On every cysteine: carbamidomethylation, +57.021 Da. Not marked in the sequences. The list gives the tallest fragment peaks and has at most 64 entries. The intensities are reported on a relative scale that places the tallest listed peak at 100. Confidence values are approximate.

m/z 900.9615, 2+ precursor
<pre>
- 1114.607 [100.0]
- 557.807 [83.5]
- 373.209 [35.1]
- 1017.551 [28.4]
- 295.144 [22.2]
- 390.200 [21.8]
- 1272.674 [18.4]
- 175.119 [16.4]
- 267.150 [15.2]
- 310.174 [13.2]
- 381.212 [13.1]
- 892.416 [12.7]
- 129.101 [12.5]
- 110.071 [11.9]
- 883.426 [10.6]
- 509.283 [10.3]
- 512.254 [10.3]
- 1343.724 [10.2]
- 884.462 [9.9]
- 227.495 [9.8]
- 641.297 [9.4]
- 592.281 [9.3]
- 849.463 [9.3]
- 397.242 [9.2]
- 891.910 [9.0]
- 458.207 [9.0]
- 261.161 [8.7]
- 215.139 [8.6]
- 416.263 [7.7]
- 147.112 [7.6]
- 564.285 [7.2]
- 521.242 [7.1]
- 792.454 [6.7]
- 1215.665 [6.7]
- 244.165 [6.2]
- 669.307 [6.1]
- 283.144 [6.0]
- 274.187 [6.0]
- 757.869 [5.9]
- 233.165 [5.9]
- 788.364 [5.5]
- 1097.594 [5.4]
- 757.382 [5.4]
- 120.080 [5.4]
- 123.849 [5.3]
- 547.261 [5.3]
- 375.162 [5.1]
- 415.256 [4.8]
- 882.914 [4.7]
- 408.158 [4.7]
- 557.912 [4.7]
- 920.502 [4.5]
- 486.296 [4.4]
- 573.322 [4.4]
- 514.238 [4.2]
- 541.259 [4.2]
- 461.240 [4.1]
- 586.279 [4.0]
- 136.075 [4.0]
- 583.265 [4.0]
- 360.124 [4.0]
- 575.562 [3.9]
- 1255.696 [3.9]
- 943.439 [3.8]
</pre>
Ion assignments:
* 1114.607 = y12
* 557.807 = y12++
* 1017.551 = y11
* 295.144 = b2
* 1272.674 = y14
* 175.119 = y1
* 267.150 = a2
* 110.071 = imm(H)
* 509.283 = y11++
* 1343.724 = y15
* 849.463 = y9
* 458.207 = b3
* 792.454 = y8
* 1215.665 = y13
* 669.307 = b6-H2O
* 274.187 = y2
* 1097.594 = y12-NH3
* 120.080 = imm(F)
* 920.502 = y10
* 136.075 = imm(Y)
Interpretation: FFYAGTPPAGPAAAAHVR
Conf.: 99%
Modifications: none
Elemental formula: C85H121N23O21
Theoretical neutral mass: 1799.9107 Da
Mass error: -1.3 ppm
Share of listed intensity explained: 52%
Bonds covered: 11 of 17
Source protein: ENDOD1 protein (ENDOD1, A7YY77)
Protein positions: 37-54
Neutral mass: 1799.908 Da

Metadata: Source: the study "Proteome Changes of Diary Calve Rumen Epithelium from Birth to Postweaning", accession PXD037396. The sample was obtained from Bos taurus. Protease: trypsin. The mass spectrometer used was Q Exactive HF, with HCD as the fragmentation method.